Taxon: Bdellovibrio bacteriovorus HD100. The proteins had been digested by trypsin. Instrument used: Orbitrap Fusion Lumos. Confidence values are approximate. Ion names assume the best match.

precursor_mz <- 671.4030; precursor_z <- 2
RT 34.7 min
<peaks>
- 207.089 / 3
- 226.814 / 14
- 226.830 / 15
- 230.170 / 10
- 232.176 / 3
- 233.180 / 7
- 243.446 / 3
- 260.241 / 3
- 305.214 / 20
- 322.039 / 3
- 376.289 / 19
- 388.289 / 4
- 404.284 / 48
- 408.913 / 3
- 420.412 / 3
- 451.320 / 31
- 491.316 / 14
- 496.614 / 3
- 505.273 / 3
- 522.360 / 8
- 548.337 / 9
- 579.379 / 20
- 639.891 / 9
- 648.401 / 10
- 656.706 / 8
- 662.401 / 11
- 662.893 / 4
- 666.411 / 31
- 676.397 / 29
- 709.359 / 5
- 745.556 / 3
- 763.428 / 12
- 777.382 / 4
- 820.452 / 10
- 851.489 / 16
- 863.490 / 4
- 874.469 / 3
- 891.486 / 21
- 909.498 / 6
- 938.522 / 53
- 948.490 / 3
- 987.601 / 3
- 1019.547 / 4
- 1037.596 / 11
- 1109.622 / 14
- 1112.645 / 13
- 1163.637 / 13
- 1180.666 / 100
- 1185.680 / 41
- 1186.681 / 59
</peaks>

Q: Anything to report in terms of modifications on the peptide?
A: Yes, this peptide has a TMTpro tag on the N-terminus and a TMTpro tag on K8.

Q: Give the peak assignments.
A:
- 451.320: y1
- 522.360: y2
- 579.379: y3
- 666.411: y4
- 851.489: y6
- 938.522: y7
- 404.284: b1
- 491.316: b2
- 548.337: b3
- 676.397: b4
- 763.428: b5
- 820.452: b6
- 891.486: b7
- 648.401: y4-18
- 376.289: a1
- 863.490: a7
- 662.401: precursor-18(2+)
- 662.893: precursor-17(2+)
- 305.214: intact tag

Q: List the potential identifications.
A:
- [+304.2071]-VSGQSGAK[+304.2071] | 99%

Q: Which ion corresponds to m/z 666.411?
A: Peak at m/z 666.411, assigned y4: the last 4 residues (SGAK), charge 1+.

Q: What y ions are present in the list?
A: y1, y2, y3, y4, y6 and y7.